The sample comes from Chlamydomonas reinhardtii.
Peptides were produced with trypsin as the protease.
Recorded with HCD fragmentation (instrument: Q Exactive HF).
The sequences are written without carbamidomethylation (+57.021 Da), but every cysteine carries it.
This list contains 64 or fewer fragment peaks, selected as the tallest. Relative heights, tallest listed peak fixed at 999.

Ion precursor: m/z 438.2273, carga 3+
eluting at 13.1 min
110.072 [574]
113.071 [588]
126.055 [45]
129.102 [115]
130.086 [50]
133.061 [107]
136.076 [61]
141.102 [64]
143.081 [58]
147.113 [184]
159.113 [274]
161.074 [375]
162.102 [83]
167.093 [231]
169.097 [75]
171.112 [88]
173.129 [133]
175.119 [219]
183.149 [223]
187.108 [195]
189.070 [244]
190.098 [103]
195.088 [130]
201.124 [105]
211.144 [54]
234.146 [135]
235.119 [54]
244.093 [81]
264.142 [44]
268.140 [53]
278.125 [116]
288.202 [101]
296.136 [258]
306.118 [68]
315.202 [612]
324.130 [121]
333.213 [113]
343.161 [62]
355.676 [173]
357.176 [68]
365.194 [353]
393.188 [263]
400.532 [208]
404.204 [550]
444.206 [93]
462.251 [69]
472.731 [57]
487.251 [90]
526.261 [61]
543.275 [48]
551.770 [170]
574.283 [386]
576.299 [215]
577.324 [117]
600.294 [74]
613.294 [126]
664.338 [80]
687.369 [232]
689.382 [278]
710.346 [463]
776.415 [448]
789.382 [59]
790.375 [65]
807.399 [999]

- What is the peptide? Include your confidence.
  * LPTGHPPSSTYR | 0.99

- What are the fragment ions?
  y(1)+ at 175.119; y(4)+ at 526.261; y(5)+ at 613.294; y(6)+ at 710.346; y(6)++ at 355.676; y(7)+ at 807.399; y(7)++ at 404.204; y(8)++ at 472.731; y(10)++ at 551.770; y(11)++ at 600.294; y(11)+++ at 400.532; b(2)+ at 211.144; y(7)-H2O+ at 789.382; y(7)-NH3+ at 790.375; a(2)+ at 183.149; internal TGH-H2O at 278.125; internal TGH at 296.136; internal PTGH at 393.188; imm(H) at 110.072; imm(Y) at 136.076
Probable co-eluting peptide: GMLSGDPAK/2 at m/z 438.22, with y(1)+ at 147.113; b(2)+ at 189.070; y(3)+ at 315.202; y(5)+ at 487.251; y(6)+ at 574.283; y(7)+ at 687.369